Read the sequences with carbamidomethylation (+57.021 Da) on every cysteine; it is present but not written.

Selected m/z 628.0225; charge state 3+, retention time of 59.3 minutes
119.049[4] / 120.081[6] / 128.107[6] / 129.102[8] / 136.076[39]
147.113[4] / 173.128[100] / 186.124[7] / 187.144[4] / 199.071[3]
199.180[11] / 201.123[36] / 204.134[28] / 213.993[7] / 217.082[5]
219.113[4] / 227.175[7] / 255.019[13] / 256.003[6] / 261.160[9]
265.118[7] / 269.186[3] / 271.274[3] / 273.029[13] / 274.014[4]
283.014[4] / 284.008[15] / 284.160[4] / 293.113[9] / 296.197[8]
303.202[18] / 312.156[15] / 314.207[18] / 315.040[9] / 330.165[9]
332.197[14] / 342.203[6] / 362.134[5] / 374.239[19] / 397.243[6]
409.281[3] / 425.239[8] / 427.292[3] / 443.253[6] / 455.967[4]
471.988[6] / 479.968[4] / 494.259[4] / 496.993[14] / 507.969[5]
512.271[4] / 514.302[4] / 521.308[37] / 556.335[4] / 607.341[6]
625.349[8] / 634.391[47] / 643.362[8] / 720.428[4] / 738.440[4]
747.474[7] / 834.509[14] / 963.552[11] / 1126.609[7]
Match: SILLDTLYESIIFAVGK (high, 99%)
Modifications: none | Calculated monoisotopic mass: 1881.0499 Da | Precursor mass error: -2.3 ppm | Matched intensity: 76% | Order taken from the database: S1-I2, D5-T6
Ion assignments: 120.081 = immonium F | 129.102 = y1-H2O | 136.076 = immonium Y | 147.113 = y1 | 173.128 = a2 | 186.124 = y2-H2O | 199.071 = DT-H2O internal | 199.180 = IL-CO internal | 201.123 = b2 | 204.134 = y2 | 217.082 = DT internal | 219.113 = FA internal | 227.175 = IL internal | 261.160 = y5 2+ | 265.118 = YE-CO internal | 293.113 = YE internal | 296.197 = b3-H2O | 303.202 = y3 | 312.156 = LDT-H2O internal | 314.207 = b3 | 330.165 = LDT internal | 332.197 = IFA internal | 342.203 = LLD internal | 374.239 = y4 | 409.281 = b4-H2O | 427.292 = b4 | 443.253 = LLDT internal | 521.308 = y5 | 625.349 = b6-H2O | 634.391 = y6 | 643.362 = b6 | 738.440 = b7-H2O | 747.474 = y7 | 834.509 = y8 | 963.552 = y9 | 1126.609 = y10

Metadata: Sample: Homo sapiens. Peptides were produced with trypsin as the protease. Dissociation method: HCD.